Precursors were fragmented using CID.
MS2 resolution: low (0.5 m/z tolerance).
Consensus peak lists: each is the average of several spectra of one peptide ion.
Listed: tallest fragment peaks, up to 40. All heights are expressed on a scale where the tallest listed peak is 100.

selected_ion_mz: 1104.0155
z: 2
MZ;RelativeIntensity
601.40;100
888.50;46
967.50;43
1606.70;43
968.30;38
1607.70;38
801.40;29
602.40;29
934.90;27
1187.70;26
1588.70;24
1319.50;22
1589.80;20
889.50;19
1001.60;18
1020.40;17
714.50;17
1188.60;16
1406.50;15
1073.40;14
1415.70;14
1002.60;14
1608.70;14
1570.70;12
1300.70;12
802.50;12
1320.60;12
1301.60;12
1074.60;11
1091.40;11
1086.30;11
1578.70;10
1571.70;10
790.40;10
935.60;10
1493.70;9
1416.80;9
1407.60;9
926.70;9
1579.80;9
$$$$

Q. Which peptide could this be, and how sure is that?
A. SADPEEYDLADLSSLPEIDK, 99%

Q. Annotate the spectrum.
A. y5 = 601.40, y5 iso1 = 602.40, y6 = 714.50, y7 = 801.40, y7 iso1 = 802.50, y8 = 888.50, y8 iso1 = 889.50, y17(2+) = 967.50, y9 = 1001.60, y9 iso1 = 1002.60, b9 = 1020.40, b10-H2O = 1073.40, b10-H2O iso1 = 1074.60, b10 = 1091.40, y11 = 1187.70, y11 iso1 = 1188.60, y12 = 1300.70, y12 iso1 = 1301.60, b12 = 1319.50, b12 iso1 = 1320.60, b13 = 1406.50, b13 iso1 = 1407.60, y13 = 1415.70, y13 iso1 = 1416.80, b14 = 1493.70, y14 = 1578.70, y14 iso1 = 1579.80, b15-H2O = 1588.70, b15-H2O iso1 = 1589.80, b15 = 1606.70, b15 iso1 = 1607.70